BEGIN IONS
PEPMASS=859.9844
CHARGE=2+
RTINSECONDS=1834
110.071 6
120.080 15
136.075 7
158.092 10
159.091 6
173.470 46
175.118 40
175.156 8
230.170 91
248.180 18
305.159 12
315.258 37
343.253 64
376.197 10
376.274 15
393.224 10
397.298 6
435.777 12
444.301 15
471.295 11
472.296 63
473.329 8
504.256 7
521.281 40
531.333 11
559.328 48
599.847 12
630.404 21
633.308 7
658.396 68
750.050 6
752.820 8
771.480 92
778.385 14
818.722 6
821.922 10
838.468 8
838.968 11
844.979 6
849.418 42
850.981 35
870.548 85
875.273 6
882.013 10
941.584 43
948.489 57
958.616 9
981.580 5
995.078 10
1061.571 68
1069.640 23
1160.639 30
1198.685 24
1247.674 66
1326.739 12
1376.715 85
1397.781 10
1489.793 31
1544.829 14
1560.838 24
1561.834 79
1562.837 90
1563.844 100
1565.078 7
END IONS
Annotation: y1 +R at 175.118; y3 +AF at 393.224; y4 +Q at 521.281; y6 +QE at 778.385; y7 +A at 849.418; y8 +V at 948.489; y9 +I at 1061.571; y10 +V at 1160.639; y11 +S at 1247.674; y12 +E at 1376.715; b1 +(+229.16)-L at 343.253; b2 +E at 472.296; b3 +S at 559.328; b4 +V at 658.396; b5 +I at 771.480; b6 +V at 870.548; b7 +A at 941.584; b8 +Q at 1069.640; b9 +E at 1198.685; b10 +Q at 1326.739; b11 +A at 1397.781; y1-NH3 at 158.092; y2-NH3 at 305.159; y3-NH3 at 376.197; y4-NH3 at 504.256; a1 at 315.258; a2 at 444.301; a3 at 531.333; a4 at 630.404; prec-H2O²⁺ at 850.981; immonium F at 120.080; whole tag at 230.170
Call: (+229.16)-LESVIVAQEQAFR
Conf.: 99%
Molecular formula: C74[13C]4H128N19[15N]O23
Theoretical neutral mass: 1717.9566 Da
Error: -1.4 ppm
Share of listed intensity explained: 67%
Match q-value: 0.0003
Residues the ladder does not order: none

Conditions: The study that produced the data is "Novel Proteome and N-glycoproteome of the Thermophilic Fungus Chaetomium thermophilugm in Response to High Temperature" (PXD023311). This one is from Thermochaetoides thermophila. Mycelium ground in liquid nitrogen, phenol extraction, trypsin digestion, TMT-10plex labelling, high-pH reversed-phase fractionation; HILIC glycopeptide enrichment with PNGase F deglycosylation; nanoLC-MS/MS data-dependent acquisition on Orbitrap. Recorded for this sample: strain: CGMCC 3.17990; material: mycelium; medium: CCM medium; time: 3 days growth; temperature: 30, 50 and 55 °C mixed in one TMT set; fraction: 6. Protein cleavage by trypsin. Setup: Q Exactive Plus, HCD.